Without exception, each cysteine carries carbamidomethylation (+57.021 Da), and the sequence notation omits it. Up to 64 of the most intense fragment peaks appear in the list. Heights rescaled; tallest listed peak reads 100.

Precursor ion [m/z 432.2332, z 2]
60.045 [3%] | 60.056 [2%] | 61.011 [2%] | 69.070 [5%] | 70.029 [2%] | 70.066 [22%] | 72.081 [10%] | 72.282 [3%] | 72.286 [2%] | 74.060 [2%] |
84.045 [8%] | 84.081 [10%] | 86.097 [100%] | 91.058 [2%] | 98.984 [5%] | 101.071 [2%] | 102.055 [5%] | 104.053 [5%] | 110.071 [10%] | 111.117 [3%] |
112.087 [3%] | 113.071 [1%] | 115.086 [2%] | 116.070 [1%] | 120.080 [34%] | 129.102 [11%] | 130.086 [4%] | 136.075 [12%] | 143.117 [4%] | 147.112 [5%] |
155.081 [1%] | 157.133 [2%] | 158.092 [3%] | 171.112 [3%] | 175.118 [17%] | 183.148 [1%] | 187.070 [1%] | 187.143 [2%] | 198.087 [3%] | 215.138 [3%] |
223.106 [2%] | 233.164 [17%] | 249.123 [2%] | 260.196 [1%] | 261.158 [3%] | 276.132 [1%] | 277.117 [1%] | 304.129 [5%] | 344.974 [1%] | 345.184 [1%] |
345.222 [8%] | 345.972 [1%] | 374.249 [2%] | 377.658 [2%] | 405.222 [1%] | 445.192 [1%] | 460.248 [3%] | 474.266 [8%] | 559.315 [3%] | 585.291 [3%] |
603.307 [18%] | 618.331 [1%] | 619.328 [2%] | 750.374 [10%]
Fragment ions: 84.045 = immonium E-H2O, 86.097 = immonium L/I, 102.055 = immonium E, 112.087 = immonium R-NH3, 120.080 = immonium F, 143.117 = internal GI-CO, 158.092 = y1-NH3, 171.112 = internal GI, 175.118 = y1, 187.070 = internal EG, 233.164 = a2, 249.123 = internal FE-CO, 261.158 = b2, 277.117 = internal FE, 345.222 = y3, 474.266 = y4, 585.291 = y5-H2O, 603.307 = y5, 750.374 = y6
Possible sequences:
1. IFEEGIR: very strong, 99%
Molecular formula: C39H62N10O12 | Precursor mass error: -3.5 ppm | Share of listed intensity explained: 60% | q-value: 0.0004 | Protein: Exodeoxyribonuclease 7 small subunit (xseB, A0A0K2GIV3) | Residues: 33-39 | Precursor neutral mass: 862.452 Da

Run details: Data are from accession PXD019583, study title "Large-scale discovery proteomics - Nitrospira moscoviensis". The sample analysed here came from Nitrospira moscoviensis. Conditions of this sample: run type: fraction series; strain: M-1; genome: NZ_CP011801.1; material: cells; medium: NOB mineral salts medium with nitrite; setting: membrane bioreactor, steady state; extract: soluble protein fraction, high pH reversed-phase fractionated; fraction: high pH fraction 3. Cleaved with trypsin. What were the spectra measured on? Q Exactive.